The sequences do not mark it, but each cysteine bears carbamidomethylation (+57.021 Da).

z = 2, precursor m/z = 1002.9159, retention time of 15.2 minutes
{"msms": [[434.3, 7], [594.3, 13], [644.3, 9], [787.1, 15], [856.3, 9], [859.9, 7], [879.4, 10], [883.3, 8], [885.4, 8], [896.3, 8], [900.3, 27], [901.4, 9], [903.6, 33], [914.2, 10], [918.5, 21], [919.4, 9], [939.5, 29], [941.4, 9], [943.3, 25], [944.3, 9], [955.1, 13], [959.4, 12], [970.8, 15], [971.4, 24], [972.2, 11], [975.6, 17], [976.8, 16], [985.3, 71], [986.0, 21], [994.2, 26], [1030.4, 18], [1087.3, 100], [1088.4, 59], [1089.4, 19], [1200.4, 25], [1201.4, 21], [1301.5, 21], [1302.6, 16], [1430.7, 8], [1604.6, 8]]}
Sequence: AQSDSSQTLGSSM[Oxidation]DCSTAR, probability 0.99
Modifications: oxidation on M13 | Chemical formula: C74H125N25O36S2 | Explained intensity: 58% | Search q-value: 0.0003 | Precursor neutral mass: 2003.817 Da | Residues whose order the peaks leave open: A1-Q2, D4-Q7, M13-D14, S16-R19
Matched peaks: 434.3: y4 | 594.3: y5 | 856.3: y7 | 859.9: y16²⁺ | 900.3: b9-H2O | 903.6: y17²⁺ | 918.5: b9 | 919.4: b9 iso1 | 943.3: y8 | 944.3: y8 iso1 | 975.6: b10 | 994.2: prec-H2O²⁺ | 1030.4: y9 | 1087.3: y10 | 1088.4: y10 iso1 | 1200.4: y11 | 1201.4: y11 iso1 | 1301.5: y12 | 1302.6: y12 iso1

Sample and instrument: Recorded for this sample: run type: standard; material: synthetic tryptic peptide pool. For these measurements the instrument was Orbitrap Fusion ETD and fragmentation was done by CID. Low-resolution MS/MS; allow 0.5 m/z on fragment masses. Origin: chemical peptide synthesis.